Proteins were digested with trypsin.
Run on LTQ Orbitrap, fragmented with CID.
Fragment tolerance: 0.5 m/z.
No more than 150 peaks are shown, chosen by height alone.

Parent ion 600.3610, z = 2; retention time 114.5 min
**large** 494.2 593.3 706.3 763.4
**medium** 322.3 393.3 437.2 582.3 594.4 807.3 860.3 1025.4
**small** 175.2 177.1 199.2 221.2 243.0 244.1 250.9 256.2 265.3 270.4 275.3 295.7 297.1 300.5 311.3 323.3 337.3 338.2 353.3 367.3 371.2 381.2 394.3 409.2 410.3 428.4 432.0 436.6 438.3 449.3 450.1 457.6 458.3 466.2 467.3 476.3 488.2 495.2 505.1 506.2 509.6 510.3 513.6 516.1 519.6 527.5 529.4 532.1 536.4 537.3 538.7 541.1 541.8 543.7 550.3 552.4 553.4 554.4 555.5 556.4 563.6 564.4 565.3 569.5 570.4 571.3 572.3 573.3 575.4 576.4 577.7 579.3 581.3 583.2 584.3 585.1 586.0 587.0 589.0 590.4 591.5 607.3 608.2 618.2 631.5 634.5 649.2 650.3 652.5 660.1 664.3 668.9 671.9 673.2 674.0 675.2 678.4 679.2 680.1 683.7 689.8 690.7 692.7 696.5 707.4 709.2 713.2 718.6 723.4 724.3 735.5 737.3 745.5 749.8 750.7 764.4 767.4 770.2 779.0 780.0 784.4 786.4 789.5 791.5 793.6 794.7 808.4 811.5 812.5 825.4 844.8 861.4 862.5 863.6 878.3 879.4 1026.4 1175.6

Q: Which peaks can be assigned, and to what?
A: 175.2 y1 +R, 322.3 y2 +F, 393.3 y3 +A, 593.3 y5 +VT, 706.3 y6 +L, 763.4 y7 +G, 432.0 y8^2 +V, 488.2 y9^2 +L, 338.2 b3 +[Gln->pyro-Glu]-QLL, 437.2 b4 +V, 607.3 b6 +GL, 807.3 b8 +VT, 1025.4 b10 +AF, 575.4 y5-H2O, 590.4 b6-NH3, 860.3 b9-H2O, 409.2 a4, 466.2 a5, 494.2 y4 or b5, 591.5 parent-H2O^2, 394.3 y3+i, 438.3 b4+i, 594.4 y5+i, 608.2 b6+i, 707.4 y6+i, 764.4 y7+i, 808.4 b8+i, 1026.4 b10+i

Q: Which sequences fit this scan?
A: [Gln->pyro-Glu]-QLLVGLVTAFR - 0.99

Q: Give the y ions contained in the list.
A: y1, y2, y3, y5, y6, y7, y8 and y9.

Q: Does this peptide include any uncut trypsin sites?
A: There are none.

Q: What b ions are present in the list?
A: b3, b4, b6, b8 and b10.